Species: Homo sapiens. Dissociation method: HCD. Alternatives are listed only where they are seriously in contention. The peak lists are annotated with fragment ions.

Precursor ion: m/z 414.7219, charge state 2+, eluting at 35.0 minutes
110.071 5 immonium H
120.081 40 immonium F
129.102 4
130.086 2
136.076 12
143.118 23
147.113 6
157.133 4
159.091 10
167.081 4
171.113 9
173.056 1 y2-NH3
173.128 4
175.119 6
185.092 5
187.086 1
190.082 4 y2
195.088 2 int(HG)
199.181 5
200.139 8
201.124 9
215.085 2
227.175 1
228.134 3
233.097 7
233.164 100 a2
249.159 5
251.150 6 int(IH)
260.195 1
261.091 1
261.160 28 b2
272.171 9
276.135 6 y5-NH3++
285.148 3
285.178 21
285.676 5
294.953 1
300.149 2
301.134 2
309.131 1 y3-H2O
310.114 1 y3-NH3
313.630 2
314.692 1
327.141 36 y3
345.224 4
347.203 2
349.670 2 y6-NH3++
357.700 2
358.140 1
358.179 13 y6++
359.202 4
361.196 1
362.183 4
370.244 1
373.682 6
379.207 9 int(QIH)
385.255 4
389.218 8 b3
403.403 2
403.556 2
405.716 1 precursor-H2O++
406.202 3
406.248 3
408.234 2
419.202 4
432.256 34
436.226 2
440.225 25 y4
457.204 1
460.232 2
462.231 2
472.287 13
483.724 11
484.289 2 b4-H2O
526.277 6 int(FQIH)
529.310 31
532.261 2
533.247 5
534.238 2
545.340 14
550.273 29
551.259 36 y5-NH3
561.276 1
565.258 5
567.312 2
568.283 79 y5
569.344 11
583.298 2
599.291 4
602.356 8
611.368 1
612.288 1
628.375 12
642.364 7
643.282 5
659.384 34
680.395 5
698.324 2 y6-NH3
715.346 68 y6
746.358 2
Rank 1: LFQIHGN
Certainty: 98%
Elemental formula: C38H57N11O10 | Monoisotopic mass: 827.4290 Da | Share of listed intensity explained: 51% | Cleavages seen: 5 of 6 | Protein: Advillin (AVIL, O75366) | Precursor neutral mass: 827.429 Da | Order not shown by the fragments: G6-N7